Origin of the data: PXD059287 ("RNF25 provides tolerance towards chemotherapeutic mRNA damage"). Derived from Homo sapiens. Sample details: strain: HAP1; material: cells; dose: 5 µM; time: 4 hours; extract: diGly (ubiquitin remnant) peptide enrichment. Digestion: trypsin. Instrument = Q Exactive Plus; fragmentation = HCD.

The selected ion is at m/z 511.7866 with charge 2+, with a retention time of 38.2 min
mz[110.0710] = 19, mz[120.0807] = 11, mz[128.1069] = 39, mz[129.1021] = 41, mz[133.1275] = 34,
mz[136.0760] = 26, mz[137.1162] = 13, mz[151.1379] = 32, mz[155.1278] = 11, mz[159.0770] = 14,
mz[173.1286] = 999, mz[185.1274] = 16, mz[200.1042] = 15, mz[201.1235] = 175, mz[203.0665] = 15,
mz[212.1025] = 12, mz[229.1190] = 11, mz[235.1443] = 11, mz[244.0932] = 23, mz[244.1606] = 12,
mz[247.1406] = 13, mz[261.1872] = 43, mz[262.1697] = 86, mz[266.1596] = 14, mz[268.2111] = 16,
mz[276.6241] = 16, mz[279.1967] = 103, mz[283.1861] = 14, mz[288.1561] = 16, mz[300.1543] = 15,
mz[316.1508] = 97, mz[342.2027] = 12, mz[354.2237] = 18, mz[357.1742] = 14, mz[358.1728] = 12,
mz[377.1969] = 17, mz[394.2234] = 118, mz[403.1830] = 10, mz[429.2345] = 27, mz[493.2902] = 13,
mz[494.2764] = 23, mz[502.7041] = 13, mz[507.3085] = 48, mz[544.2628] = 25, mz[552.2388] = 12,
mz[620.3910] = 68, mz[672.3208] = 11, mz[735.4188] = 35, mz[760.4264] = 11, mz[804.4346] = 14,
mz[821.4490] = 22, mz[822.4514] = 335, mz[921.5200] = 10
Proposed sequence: TVSDLIDQK[Label:2H(4)] (confidence 99%)
Chemical formula: C43H71[2H]4N11O17
Precursor error: -0.7 ppm
Cleavages seen: 8 of 8
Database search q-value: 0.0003
Protein match: Eukaryotic translation initiation factor 3 subunit L (EIF3L, Q9Y262)
Observed mass: 1021.559 Da
Residues whose order the peaks leave open: none
Peak identities: 173.1286: a2, 822.4514: y7, 201.1235: b2, 394.2234: y3, 279.1967: y2, 316.1508: SDL internal, 262.1697: y2-17, 620.3910: y5, 507.3085: y4, 261.1872: y2-18, 735.4188: y6, 133.1275: y1-18, 151.1379: y1, 429.2345: SDLI internal, 244.0932: DQ internal, 377.1969: y3-17, 288.1561: b3, 203.0665: SD internal, 357.1742: IDQ internal, 804.4346: y7-18, 342.2027: DLI internal, 229.1190: DL internal, 403.1830: b4, 921.5200: y8